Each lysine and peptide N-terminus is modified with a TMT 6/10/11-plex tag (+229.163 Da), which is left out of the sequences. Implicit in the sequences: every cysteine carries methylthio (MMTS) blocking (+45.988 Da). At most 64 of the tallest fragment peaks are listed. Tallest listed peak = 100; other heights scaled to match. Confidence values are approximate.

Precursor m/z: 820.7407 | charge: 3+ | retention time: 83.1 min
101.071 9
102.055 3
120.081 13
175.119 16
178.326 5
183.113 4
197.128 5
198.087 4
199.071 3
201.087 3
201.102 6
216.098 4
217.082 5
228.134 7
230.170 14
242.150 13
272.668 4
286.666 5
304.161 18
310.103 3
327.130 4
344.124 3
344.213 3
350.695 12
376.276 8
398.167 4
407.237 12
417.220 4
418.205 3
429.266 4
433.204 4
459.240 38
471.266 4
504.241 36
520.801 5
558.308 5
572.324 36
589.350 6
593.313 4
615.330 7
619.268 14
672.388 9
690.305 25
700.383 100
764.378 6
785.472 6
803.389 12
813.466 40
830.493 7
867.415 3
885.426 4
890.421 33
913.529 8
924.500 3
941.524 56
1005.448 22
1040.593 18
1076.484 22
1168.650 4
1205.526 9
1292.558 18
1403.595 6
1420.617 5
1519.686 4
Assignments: {"y1": 175.119, "y2": 304.161, "y3": 433.204, "y4": 504.241, "y5": 619.268, "y6": 690.305, "y7": 803.389, "y8": 890.421, "y9": 1005.448, "y10": 1076.484, "y11": 1205.526, "y12": 1292.558, "y13": 1420.617, "y14": 1519.686, "b1": 344.213, "b2": 459.240, "b3": 572.324, "b4": 700.383, "b5": 813.466, "b6": 941.524, "b7": 1040.593, "b8": 1168.650, "y13-NH3": 1403.595, "b6-NH3": 924.500, "a4": 672.388, "a5": 785.472, "a6": 913.529, "internal QS-H2O": 198.087, "internal SE-H2O": 199.071, "internal EA": 201.087, "internal QS": 216.098, "internal SE": 217.082, "internal QV": 228.134, "internal LQ": 242.150, "Imm-Q": 101.071, "Imm-E": 102.055, "tag ion": 230.170}
ID: NDLQLQVQSEADSLADAEER
Confidence: confident
Next best: none
Chemical formula: C98[13C]4H167N28[15N]O41; Theoretical neutral mass: 2459.1979 Da; Share of listed intensity explained: 81%; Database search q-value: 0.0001; Neutral mass: 2459.200 Da

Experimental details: The specimen is from Mus musculus. Sample conditions: strain: C57BL/6J; material: quadriceps muscle; extract: TiO2 phosphopeptide enrichment (acetyl-lysine flow-through); sex: male; mixed groups: young, aged, aged + Corylin, pooled reference. The proteins were cleaved with trypsin. Instrument used: Orbitrap Fusion Lumos.